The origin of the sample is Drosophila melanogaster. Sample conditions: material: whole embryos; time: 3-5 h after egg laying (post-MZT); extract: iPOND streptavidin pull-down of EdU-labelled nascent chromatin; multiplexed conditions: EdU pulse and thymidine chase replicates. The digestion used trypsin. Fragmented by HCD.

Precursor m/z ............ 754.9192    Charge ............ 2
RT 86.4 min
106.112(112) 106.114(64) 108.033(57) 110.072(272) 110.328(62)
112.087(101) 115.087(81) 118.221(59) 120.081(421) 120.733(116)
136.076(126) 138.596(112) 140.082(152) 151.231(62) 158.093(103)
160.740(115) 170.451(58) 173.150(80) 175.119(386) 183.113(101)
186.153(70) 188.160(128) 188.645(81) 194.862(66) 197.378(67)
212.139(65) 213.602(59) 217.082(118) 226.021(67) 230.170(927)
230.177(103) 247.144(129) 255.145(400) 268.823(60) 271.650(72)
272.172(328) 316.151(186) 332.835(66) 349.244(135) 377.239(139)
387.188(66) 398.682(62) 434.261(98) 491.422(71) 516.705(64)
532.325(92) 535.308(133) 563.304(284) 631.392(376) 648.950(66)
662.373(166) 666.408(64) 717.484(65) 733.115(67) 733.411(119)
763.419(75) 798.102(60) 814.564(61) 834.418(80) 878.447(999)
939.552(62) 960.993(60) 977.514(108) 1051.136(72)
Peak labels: Imm-R-NH3 at 112.09 | Imm-F at 120.08 | y1-NH3 at 158.09 | y1 at 175.12 | internal TD at 217.08 | cleaved tag at 230.17 | internal VF at 247.14 | y2-NH3 at 255.15 | y2 at 272.17 | internal VTD at 316.15 | a1 at 349.24 | b1 at 377.24 | internal GEVT at 387.19 | b2 at 434.26 | y4 at 532.33 | a3 at 535.31 | b3 at 563.30 | y5 at 631.39 | b4 at 662.37 | b5 at 763.42 | b6 at 878.45 | b7 at 977.51
First choice: [+229.1629]-FGEVTDVFIPR (confidence 99%)
PTMs: a TMT 6/10/11-plex tag on the N-terminus | Monoisotopic mass: 1507.8238 Da | Mass error: +0.1 ppm | Bonds covered: 9 of 10 | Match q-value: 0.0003 | Taxon: Drosophila melanogaster | Neutral mass: 1507.824 Da